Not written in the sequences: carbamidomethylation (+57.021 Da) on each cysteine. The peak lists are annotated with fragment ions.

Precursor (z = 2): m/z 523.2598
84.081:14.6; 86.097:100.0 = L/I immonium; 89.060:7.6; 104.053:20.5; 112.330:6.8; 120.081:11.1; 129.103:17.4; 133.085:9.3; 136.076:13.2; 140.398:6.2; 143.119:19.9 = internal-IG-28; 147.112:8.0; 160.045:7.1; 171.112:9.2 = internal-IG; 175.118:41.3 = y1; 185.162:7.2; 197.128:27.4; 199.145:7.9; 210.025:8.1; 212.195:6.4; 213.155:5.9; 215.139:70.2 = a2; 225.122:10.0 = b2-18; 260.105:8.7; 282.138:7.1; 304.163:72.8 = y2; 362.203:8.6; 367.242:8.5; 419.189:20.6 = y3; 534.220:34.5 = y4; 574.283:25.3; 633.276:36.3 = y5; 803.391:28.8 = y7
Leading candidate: EIGLVDDER
P(correct): 99%
Mass error: -3.5 ppm
Share of listed intensity explained: 65%
Bonds covered: 6 of 8
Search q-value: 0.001
Protein match: tRNA uridine 5-carboxymethylaminomethyl modification enzyme MnmG (mnmG, Q97T36)
Protein's organism: Streptococcus pneumoniae
Precursor neutral mass: 1044.505 Da
Order taken from the database: E1-I2, G3-L4

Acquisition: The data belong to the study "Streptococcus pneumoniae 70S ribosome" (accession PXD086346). The sample comes from Streptococcus pneumoniae TIGR4. Experimental condition: strain: TIGR4; material: purified 70S ribosome; extract: in-gel trypsin digest, three gel slices. Digest: trypsin. What were the spectra measured on? Q Exactive HF.